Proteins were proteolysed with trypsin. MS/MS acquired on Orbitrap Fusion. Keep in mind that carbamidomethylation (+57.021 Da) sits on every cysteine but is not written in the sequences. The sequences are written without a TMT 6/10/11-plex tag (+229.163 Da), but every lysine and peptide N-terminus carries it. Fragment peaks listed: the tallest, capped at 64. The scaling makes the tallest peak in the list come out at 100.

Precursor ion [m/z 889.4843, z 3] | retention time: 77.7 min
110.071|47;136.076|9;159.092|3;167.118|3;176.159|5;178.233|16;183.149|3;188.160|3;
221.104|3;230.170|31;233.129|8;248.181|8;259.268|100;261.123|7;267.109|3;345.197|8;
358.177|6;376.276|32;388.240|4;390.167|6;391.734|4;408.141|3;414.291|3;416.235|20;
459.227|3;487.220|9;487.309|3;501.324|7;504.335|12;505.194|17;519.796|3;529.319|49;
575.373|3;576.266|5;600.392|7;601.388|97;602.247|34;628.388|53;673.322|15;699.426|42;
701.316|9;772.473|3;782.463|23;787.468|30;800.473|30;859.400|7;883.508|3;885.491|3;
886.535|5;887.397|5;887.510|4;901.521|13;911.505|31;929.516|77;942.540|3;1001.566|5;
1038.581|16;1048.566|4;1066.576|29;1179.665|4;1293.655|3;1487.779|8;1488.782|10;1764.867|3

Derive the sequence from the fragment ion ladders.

A precursor at m/z 889.4843 with charge 3+ means a neutral mass of 2665.431 Da.

From a start of water plus a proton (19.018), the y ions read from the C-terminal end:
y1 376.276: +357.258 = K(+229.16)
y2 504.335: +128.059 = Q
y3 601.388: +97.053 = P
y4 787.468: +186.080 = W
y5 886.535: +99.067 = V
y6 1001.566: +115.031 = D
y ion 1487.779: +486.213 = unidentified residues
Remaining mass between the last y ion and MH+: 1178.66 = unidentified residues

b-ion series, N-terminus onward, starting at 1.007 (a proton):
b1 345.197: +344.190 = D with the terminal +229.16
b2 416.235: +71.038 = A
b3 529.319: +113.084 = L/I
b4 628.388: +99.069 = V
b5 699.426: +71.038 = A
b6 800.473: +101.047 = T
b7 929.516: +129.043 = E
b8 1066.576: +137.060 = H
b9 1179.665: +113.089 = L/I

Putting the steps together: DALVATEHL[486.213 Da]DVWPQK. This is not a full sequence. Mass does not tell L from I, so L stands for either.

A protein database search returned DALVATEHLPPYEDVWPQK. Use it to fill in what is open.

The gap of 486.213 is PPYE, calculated 486.211.
The whole peptide comes to 2665.416 Da, against 2665.431 measured.

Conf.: high, 90%
Annotation:
601.388 y3
929.516 b7
628.388 b4
529.319 b3
110.071 immonium H
699.426 b5
602.247 int(PPYED)
376.276 y1
230.170 cleaved tag
911.505 b7-H2O
787.468 y4
800.473 b6
1066.576 b8
782.463 b6-H2O
416.235 b2
505.194 int(PYED)
1038.581 a8
901.521 a7
504.335 y2
1488.782 y10 M+1
487.220 int(PPYE)
136.076 immonium Y
701.316 int(PPYEDV)
233.129 int(PY-CO)
345.197 b1
1487.779 y10
501.324 a3
261.123 int(PY)
600.392 a4
390.167 int(PYE)
358.177 int(PPY)
1001.566 y6
886.535 y5
388.240 a2
1179.665 b9
1048.566 b8-H2O
408.141 int(YED)
267.109 int(EH)
159.092 immonium W
772.473 a6
487.309 y2-NH3